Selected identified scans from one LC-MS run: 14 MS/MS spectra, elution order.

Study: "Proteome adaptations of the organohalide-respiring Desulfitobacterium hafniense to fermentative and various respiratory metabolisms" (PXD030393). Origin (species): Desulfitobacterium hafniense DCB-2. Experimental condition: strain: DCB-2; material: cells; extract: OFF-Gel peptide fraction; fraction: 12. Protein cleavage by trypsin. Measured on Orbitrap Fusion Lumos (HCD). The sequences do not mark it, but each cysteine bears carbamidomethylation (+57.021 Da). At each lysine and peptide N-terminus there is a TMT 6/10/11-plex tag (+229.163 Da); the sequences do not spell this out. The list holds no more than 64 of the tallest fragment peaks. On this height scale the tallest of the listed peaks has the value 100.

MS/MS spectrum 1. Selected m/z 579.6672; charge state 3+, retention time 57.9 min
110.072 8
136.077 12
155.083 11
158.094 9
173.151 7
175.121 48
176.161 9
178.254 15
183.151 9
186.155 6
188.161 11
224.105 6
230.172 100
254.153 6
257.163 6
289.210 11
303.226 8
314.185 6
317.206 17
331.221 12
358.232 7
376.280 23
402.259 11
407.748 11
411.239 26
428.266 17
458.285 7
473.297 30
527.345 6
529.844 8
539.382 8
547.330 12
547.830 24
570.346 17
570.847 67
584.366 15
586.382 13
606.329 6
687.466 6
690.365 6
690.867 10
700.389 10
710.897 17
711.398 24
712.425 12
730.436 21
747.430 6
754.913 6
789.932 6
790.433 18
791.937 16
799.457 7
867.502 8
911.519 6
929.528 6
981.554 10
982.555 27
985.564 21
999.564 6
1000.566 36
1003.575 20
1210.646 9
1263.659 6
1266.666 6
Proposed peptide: SPIGYSENQRK
Match probability: 0.90
Labelled peaks: y1 = 376.280 | y8 = 1210.646 | y10(2+) = 710.897 | b1 = 317.206 | b3 = 527.345 | b4 = 584.366 | b5 = 747.430 | a1 = 289.210 | imm Y = 136.077 | tag ion = 230.172 | y10(2+)+i = 711.398

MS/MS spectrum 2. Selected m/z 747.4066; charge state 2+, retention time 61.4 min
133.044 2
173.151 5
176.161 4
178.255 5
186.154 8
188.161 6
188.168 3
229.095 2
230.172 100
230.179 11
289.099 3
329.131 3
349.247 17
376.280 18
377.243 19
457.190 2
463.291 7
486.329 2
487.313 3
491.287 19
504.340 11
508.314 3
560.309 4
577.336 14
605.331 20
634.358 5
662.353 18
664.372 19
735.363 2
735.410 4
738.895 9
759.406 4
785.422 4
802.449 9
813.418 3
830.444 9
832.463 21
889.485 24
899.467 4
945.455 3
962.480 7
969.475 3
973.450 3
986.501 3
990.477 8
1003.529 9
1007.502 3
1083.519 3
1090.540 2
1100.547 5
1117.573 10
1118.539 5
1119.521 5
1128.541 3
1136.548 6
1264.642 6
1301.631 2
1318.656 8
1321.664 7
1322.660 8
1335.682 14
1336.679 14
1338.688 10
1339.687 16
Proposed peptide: FNNGPACQK
Match probability: 0.99
Labelled peaks: y1 = 376.280 | y2 = 504.340 | y3 = 664.372 | y4 = 735.410 | y5 = 832.463 | y6 = 889.485 | y7 = 1003.529 | y8 = 1117.573 | b1 = 377.243 | b2 = 491.287 | b3 = 605.331 | b4 = 662.353 | b5 = 759.406 | b6 = 830.444 | b7 = 990.477 | b8 = 1118.539 | y2-H2O = 486.329 | y2-NH3 = 487.313 | y7-NH3 = 986.501 | y8-NH3 = 1100.547 | b6-NH3 = 813.418 | b7-NH3 = 973.450 | a1 = 349.247 | a2 = 463.291 | a3 = 577.336 | a4 = 634.358 | a6 = 802.449 | a7 = 962.480 | a8 = 1090.540 | parent-NH3(2+) = 738.895 | int. NN = 229.095 | int. CQ = 289.099 | int. PAC = 329.131 | int. PACQ = 457.190 | imm C(cam) = 133.044 | tag ion = 230.172

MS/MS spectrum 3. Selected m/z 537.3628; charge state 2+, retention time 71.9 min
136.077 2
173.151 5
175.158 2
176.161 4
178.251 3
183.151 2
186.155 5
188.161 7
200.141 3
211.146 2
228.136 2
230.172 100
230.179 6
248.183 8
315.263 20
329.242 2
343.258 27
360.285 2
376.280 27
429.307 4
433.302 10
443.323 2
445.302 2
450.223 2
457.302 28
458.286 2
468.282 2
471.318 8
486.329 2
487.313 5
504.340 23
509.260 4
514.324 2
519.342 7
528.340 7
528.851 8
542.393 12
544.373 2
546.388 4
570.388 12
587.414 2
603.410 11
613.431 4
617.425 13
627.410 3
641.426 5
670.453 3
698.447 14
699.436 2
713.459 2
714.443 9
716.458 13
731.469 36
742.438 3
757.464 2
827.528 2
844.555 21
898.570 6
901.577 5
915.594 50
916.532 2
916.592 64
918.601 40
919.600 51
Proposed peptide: LGGIGAK
Match probability: 0.95
Labelled peaks: y1 = 376.280 | y3 = 504.340 | y4 = 617.425 | y6 = 731.469 | b1 = 343.258 | b3 = 457.302 | b4 = 570.388 | b5 = 627.410 | b6 = 698.447 | y3-H2O = 486.329 | y3-NH3 = 487.313 | y6-NH3 = 714.443 | a1 = 315.263 | a3 = 429.307 | a4 = 542.393 | a6 = 670.453 | parent-NH3(2+) = 528.851 | int. GGI = 228.136 | tag ion = 230.172

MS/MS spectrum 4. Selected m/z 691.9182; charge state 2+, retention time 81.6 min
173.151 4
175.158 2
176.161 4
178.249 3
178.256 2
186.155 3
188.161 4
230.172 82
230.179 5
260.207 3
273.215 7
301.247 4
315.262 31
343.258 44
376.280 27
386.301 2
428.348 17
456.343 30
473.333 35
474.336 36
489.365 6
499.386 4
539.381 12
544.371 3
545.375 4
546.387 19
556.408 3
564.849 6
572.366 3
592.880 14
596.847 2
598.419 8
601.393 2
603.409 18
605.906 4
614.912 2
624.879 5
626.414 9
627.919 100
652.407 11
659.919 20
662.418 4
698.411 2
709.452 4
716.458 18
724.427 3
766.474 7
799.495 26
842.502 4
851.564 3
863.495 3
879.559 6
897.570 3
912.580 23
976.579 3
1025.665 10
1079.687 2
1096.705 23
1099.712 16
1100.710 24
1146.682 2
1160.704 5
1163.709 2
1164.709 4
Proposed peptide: LLM(ox)SM(ox)GLK
Match probability: 0.98
Labelled peaks: y1 = 376.280 | y2 = 489.365 | y3 = 546.387 | b1 = 343.258 | b2 = 456.343 | y5-CH4SO = 716.458 | y6-CH4SO = 863.495 | y7-CH4SO = 976.579 | b3-CH4SO = 539.381 | b4-CH4SO = 626.414 | a1 = 315.262 | a2 = 428.348 | parent-CH4SO(2+) = 659.919 | tag ion = 230.172

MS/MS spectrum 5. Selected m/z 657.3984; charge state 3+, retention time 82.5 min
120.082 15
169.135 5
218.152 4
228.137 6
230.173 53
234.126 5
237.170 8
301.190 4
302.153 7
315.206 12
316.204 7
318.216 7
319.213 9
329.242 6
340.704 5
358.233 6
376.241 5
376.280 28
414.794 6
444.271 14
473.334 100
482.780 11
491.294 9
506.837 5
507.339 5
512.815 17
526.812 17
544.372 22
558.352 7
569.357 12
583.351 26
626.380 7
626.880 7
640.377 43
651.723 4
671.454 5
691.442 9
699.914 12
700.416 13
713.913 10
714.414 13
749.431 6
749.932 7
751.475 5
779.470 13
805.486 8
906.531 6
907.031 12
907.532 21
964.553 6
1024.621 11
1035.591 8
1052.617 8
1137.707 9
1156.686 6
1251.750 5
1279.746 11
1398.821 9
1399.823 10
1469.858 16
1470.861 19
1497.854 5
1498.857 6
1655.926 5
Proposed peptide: VDRPVQGALNFAPK
Match probability: 0.99
Labelled peaks: y1 = 376.280 | y2 = 473.334 | y2(2+) = 237.170 | y3 = 544.372 | y4 = 691.442 | y5 = 805.486 | b1 = 329.242 | b2 = 444.271 | b7(2+) = 491.294 | b8 = 1052.617 | b8(2+) = 526.812 | b9(2+) = 583.351 | b10 = 1279.746 | b10(2+) = 640.377 | b11(2+) = 713.913 | b12 = 1497.854 | b12(2+) = 749.431 | b4-NH3(2+) = 340.704 | b5-NH3 = 779.470 | b6-NH3 = 907.532 | b7-NH3 = 964.553 | b7-NH3(2+) = 482.780 | b8-NH3 = 1035.591 | a8 = 1024.621 | a10 = 1251.750 | a12 = 1469.858 | parent-NH3(3+) = 651.723 | int. VQ = 228.137 | imm F = 120.082 | tag ion = 230.173 | b11(2+)+i = 714.414 | b12(2+)+i = 749.932 | a12+i = 1470.861 | b12+i = 1498.857

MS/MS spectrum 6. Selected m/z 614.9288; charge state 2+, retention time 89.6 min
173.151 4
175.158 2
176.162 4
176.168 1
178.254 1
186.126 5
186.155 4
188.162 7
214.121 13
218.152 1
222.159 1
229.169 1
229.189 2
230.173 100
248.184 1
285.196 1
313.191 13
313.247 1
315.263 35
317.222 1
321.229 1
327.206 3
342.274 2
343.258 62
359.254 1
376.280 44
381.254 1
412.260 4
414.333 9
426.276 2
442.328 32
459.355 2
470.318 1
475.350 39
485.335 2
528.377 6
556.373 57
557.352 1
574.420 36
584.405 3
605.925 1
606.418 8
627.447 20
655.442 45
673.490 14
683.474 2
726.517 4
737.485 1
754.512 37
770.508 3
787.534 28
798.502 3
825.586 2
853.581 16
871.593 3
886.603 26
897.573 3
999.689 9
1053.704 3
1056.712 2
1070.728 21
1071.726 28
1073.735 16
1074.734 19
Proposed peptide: LVNVVVK
Match probability: 0.99
Labelled peaks: y1 = 376.280 | y2 = 475.350 | y3 = 574.420 | y4 = 673.490 | y5 = 787.534 | y6 = 886.603 | b1 = 343.258 | b2 = 442.328 | b3 = 556.373 | b4 = 655.442 | b5 = 754.512 | b6 = 853.581 | y1-NH3 = 359.254 | y5-NH3 = 770.508 | b5-NH3 = 737.485 | a1 = 315.263 | a2 = 414.333 | a3 = 528.377 | a4 = 627.447 | a5 = 726.517 | a6 = 825.586 | parent-H2O(2+) = 605.925 | parent-NH3(2+) = 606.418 | int. VN-CO = 186.126 | int. VN = 214.121 | int. VNV = 313.191 | int. VNVV = 412.260 | tag ion = 230.173

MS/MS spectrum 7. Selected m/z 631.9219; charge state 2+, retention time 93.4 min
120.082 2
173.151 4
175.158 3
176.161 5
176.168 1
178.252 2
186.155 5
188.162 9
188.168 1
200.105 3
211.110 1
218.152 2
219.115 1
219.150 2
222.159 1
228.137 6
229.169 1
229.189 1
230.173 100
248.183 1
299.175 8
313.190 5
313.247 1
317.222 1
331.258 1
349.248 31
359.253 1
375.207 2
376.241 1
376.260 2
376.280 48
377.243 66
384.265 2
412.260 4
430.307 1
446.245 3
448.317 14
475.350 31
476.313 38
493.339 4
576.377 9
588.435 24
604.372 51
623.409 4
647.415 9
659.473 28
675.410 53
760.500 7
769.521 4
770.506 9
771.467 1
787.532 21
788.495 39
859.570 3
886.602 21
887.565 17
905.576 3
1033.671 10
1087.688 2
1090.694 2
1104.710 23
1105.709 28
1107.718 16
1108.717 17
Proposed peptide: FVQALVK
Match probability: 0.99
Labelled peaks: y1 = 376.280 | y2 = 475.350 | y3 = 588.435 | y4 = 659.473 | y5 = 787.532 | y6 = 886.602 | b1 = 377.243 | b2 = 476.313 | b3 = 604.372 | b4 = 675.410 | b5 = 788.495 | b6 = 887.565 | y1-NH3 = 359.253 | y5-NH3 = 770.506 | b5-NH3 = 771.467 | a1 = 349.248 | a2 = 448.317 | a3 = 576.377 | a4 = 647.415 | a5 = 760.500 | a6 = 859.570 | parent-NH3(2+) = 623.409 | int. QA = 200.105 | int. VQ = 228.137 | int. VQA = 299.175 | int. QAL = 313.190 | int. VQAL = 412.260 | imm F = 120.082 | tag ion = 230.173

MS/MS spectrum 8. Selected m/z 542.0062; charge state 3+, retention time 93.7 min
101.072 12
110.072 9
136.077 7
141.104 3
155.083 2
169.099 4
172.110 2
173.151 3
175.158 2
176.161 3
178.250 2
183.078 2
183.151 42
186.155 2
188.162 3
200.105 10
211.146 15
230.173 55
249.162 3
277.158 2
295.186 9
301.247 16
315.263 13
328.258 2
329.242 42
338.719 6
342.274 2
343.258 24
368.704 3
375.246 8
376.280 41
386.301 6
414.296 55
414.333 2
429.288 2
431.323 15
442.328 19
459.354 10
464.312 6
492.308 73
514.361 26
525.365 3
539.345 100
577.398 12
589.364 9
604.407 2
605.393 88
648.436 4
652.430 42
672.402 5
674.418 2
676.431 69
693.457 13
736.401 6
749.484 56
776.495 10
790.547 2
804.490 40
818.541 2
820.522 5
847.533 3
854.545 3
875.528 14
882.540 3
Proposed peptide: VYIAQAPLYK
Match probability: 0.99
Labelled peaks: y1 = 376.280 | y2 = 539.345 | y3 = 652.430 | y4 = 749.484 | y4(2+) = 375.246 | y5 = 820.522 | b1 = 329.242 | b2 = 492.308 | b3 = 605.393 | b4 = 676.431 | b5 = 804.490 | b6 = 875.528 | a1 = 301.247 | a2 = 464.312 | a3 = 577.398 | a4 = 648.436 | a5 = 776.495 | a6 = 847.533 | int. AP-CO = 141.104 | int. AP = 169.099 | int. AQ-CO = 172.110 | int. PL-CO = 183.151 | int. AQ = 200.105 | int. PL = 211.146 | int. YI-CO = 249.162 | int. YI = 277.158 | imm Q = 101.072 | imm Y = 136.077 | tag ion = 230.173

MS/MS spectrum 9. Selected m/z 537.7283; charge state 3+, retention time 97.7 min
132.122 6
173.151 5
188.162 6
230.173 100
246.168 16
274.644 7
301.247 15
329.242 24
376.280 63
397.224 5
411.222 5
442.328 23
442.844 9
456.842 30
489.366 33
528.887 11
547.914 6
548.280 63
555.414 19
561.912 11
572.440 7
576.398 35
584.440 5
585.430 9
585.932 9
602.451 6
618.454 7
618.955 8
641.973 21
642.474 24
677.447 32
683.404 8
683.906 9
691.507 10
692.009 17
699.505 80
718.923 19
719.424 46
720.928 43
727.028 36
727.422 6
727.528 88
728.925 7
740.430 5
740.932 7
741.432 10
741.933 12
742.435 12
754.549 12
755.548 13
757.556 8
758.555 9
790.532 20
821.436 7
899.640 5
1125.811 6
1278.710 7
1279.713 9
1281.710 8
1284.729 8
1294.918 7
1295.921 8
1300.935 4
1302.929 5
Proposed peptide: VLLKPLIK
Match probability: 0.99
Labelled peaks: y1 = 376.280 | y2 = 489.366 | y3 = 602.451 | y4 = 699.505 | y5(2+) = 528.887 | y6(2+) = 585.430 | y7(2+) = 641.973 | b1 = 329.242 | b2 = 442.328 | b3 = 555.414 | b4(2+) = 456.842 | b6(2+) = 561.912 | b7(2+) = 618.454 | y3-H2O = 584.440 | a1 = 301.247 | tag ion = 230.173 | y6(2+)+i = 585.932 | b7(2+)+i = 618.955 | y7(2+)+i = 642.474

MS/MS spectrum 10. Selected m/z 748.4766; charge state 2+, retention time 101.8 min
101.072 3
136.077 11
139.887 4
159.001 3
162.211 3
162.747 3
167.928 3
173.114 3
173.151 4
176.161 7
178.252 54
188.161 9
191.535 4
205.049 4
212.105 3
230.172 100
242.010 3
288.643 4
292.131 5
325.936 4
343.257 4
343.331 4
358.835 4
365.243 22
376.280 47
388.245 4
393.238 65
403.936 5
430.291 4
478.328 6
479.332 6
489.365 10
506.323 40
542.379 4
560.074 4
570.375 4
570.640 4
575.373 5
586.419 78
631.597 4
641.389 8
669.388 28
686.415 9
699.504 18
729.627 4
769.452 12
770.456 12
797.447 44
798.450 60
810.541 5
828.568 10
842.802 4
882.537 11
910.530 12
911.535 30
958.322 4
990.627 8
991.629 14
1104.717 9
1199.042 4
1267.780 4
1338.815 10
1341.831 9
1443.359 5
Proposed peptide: YIYQLPLK
Match probability: 0.99
Labelled peaks: y1 = 376.280 | y2 = 489.365 | y3 = 586.419 | y4 = 699.504 | y6 = 990.627 | b1 = 393.238 | b2 = 506.323 | b3 = 669.388 | b4 = 797.447 | b5 = 910.530 | y5-NH3 = 810.541 | a1 = 365.243 | a2 = 478.328 | a3 = 641.389 | a4 = 769.452 | a5 = 882.537 | int. YQ = 292.131 | imm Q = 101.072 | imm Y = 136.077 | tag ion = 230.172

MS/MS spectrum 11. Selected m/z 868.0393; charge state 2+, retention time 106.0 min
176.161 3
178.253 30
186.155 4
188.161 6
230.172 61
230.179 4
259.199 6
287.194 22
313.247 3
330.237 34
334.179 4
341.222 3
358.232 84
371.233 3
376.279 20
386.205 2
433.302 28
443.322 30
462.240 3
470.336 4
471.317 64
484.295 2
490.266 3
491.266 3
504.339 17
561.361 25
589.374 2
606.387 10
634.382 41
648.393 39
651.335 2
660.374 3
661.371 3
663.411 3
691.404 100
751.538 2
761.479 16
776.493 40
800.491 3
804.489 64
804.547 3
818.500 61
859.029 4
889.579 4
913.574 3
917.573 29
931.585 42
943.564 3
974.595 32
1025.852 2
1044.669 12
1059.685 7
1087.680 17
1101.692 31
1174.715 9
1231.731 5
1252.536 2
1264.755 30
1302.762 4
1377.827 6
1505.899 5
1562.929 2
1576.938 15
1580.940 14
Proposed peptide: GAIYGIIGLSGAGK
Match probability: 0.99
Labelled peaks: y1 = 376.279 | y2 = 433.302 | y3 = 504.339 | y4 = 561.361 | y5 = 648.393 | y6 = 761.479 | y7 = 818.500 | y8 = 931.585 | y9 = 1044.669 | y10 = 1101.692 | y11 = 1264.755 | b1 = 287.194 | b2 = 358.232 | b3 = 471.317 | b4 = 634.382 | b5 = 691.404 | b6 = 804.489 | b7 = 917.573 | b8 = 974.595 | b9 = 1087.680 | b10 = 1174.715 | b11 = 1231.731 | b12 = 1302.762 | y7-H2O = 800.491 | y8-H2O = 913.574 | a1 = 259.199 | a2 = 330.237 | a3 = 443.322 | a4 = 606.387 | a5 = 663.411 | a6 = 776.493 | a7 = 889.579 | a9 = 1059.685 | parent-H2O(2+) = 859.029 | int. IYG = 334.179 | int. GIIG = 341.222 | int. IGLS = 371.233 | tag ion = 230.172

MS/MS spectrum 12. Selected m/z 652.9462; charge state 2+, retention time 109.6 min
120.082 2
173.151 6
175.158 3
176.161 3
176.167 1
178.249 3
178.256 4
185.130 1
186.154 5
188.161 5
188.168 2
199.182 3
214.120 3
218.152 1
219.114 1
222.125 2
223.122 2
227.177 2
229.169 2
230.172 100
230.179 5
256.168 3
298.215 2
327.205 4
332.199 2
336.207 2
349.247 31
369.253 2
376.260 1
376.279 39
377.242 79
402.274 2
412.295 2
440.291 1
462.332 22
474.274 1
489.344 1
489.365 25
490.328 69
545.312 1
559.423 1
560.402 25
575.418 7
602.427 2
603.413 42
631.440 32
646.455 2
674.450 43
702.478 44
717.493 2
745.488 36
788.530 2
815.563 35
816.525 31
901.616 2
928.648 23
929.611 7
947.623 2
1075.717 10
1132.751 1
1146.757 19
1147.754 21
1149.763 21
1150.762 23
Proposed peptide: FIIAAALK
Match probability: 0.99
Labelled peaks: y1 = 376.279 | y2 = 489.365 | y3 = 560.402 | y4 = 631.440 | y5 = 702.478 | y6 = 815.563 | y7 = 928.648 | b1 = 377.242 | b2 = 490.328 | b3 = 603.413 | b4 = 674.450 | b5 = 745.488 | b6 = 816.525 | b7 = 929.611 | a1 = 349.247 | a2 = 462.332 | a3 = 575.418 | a4 = 646.455 | a5 = 717.493 | a6 = 788.530 | a7 = 901.616 | int. IA = 185.130 | int. II-CO = 199.182 | int. AAA = 214.120 | int. II = 227.177 | int. IAA = 256.168 | int. IIA = 298.215 | int. IAAA = 327.205 | int. IIAA = 369.253 | imm F = 120.082 | tag ion = 230.172

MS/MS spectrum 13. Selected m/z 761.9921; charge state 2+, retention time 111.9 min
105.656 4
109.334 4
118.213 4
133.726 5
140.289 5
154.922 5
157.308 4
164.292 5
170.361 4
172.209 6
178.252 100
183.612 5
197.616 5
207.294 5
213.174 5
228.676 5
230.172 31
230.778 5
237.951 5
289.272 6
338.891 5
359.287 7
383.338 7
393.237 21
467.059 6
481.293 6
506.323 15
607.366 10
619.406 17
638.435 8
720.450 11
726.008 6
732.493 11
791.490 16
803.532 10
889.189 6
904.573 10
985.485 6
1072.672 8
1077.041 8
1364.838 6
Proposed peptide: YLILALSSGK
Match probability: 0.99
Labelled peaks: y4 = 607.366 | y5 = 720.450 | y6 = 791.490 | y7 = 904.573 | b1 = 393.237 | b2 = 506.323 | b3 = 619.406 | b4 = 732.493 | b5 = 803.532 | b8-H2O = 1072.672 | tag ion = 230.172

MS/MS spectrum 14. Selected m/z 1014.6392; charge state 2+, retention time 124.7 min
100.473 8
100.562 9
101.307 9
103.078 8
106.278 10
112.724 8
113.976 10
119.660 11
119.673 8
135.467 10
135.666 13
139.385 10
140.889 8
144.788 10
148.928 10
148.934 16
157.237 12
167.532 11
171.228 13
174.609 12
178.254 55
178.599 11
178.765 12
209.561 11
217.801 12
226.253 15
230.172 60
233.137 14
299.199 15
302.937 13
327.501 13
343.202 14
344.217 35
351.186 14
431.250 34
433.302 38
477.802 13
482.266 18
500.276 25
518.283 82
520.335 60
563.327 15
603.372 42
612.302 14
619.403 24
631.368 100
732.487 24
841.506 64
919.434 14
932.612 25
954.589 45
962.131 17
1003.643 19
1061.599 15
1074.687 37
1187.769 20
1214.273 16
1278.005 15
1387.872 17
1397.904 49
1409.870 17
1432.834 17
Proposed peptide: NSSLPLLAASLLVSGK
Match probability: 0.99
Labelled peaks: y2 = 433.302 | y3 = 520.335 | y4 = 619.403 | y5 = 732.487 | y7 = 932.612 | y8 = 1003.643 | y9 = 1074.687 | y10 = 1187.769 | y12 = 1397.904 | b1 = 344.217 | b2 = 431.250 | b3 = 518.283 | b4 = 631.368 | b6 = 841.506 | b7 = 954.589 | b12 = 1409.870 | b3-H2O = 500.276 | a4 = 603.372 | int. LAAS = 343.202 | tag ion = 230.172